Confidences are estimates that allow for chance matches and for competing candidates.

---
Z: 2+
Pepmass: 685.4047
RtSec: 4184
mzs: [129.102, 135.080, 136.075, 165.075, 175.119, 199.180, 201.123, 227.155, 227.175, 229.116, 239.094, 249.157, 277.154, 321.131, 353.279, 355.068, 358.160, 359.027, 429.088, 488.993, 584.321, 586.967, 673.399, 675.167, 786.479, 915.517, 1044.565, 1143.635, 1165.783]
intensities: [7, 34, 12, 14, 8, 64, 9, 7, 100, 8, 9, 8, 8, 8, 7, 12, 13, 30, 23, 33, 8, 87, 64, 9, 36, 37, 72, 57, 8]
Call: ILVEELGNILTR
Confidence in the match: 0.99
Mods: none
Formula: C61H108N16O19
Calculated mass: 1368.7977 Da
Matched intensity: 60%
Cleavages seen: 6 of 11
Source protein: Membrane-anchored lipid-binding protein LAM4 (LAM4, P38800)
Location: 917-928
Protein's organism: Saccharomyces cerevisiae
Annotation:
y1: 175.119
a2: 199.180
int. VE-CO: 201.123
b2: 227.175
int. VE: 229.116
int. VEE: 358.160
b5: 584.321
y6: 673.399
y7: 786.479
y8: 915.517
y9: 1044.565
y10: 1143.635

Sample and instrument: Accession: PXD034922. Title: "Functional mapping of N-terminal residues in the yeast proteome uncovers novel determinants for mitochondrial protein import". The origin of the sample is Saccharomyces cerevisiae. Recorded for this sample: strain: BY4741; material: cells; genotype: NAT3-protein A tagged; treatment: bait Nat3p (NatB); extract: IgG affinity purification of translating ribosomes (sel-TRAP). Digestion of the proteins employed trypsin. Fragment spectra were generated by HCD and measured on Q Exactive.